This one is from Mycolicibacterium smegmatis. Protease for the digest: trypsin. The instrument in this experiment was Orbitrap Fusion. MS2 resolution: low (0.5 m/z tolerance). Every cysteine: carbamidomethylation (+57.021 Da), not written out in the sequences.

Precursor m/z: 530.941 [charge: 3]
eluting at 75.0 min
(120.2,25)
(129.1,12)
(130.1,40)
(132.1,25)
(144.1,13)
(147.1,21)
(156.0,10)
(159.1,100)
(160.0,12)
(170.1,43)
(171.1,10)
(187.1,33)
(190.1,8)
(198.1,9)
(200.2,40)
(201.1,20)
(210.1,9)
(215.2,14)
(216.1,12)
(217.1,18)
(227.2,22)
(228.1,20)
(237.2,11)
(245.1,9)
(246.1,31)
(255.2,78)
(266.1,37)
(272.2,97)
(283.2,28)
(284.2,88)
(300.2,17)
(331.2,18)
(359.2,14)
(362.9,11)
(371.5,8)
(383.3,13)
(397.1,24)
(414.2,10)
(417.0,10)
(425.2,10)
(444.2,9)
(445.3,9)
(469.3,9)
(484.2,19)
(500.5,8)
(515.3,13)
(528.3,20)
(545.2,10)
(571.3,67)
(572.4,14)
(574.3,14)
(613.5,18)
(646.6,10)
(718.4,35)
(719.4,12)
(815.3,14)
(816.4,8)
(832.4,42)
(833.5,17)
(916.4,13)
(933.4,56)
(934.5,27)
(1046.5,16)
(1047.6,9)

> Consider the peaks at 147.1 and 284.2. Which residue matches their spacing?
The gap amounts to 137.1; the matching residue is histidine (H) at residue mass 137.1.

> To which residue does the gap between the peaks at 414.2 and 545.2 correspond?
The distance between the peaks is 131.0, which fits the residue mass of methionine (M), 131.0.

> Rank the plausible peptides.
{"WLGGMLTNFSTVHK": "99%"}

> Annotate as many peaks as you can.
159.1 → imm. W
272.2 → a2
284.2 → y2
571.3 → y5
933.4 → y8
832.4 → y7
266.1 → y2-H2O
718.4 → y6
934.5 → y8 iso1
147.1 → y1
484.2 → y4
300.2 → b2
833.5 → y7 iso1
1046.5 → y9
572.4 → y5 iso1
383.3 → y3
916.4 → y8-NH3
719.4 → y6 iso1
129.1 → y1-H2O
417.0 → y7²⁺
545.2 → b5
646.6 → y12²⁺
414.2 → b4
469.3 → y13³⁺
1047.6 → y9 iso1

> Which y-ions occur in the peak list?
y1, y2, y3, y4, y5, y6, y7, y8, y9, y12 and y13.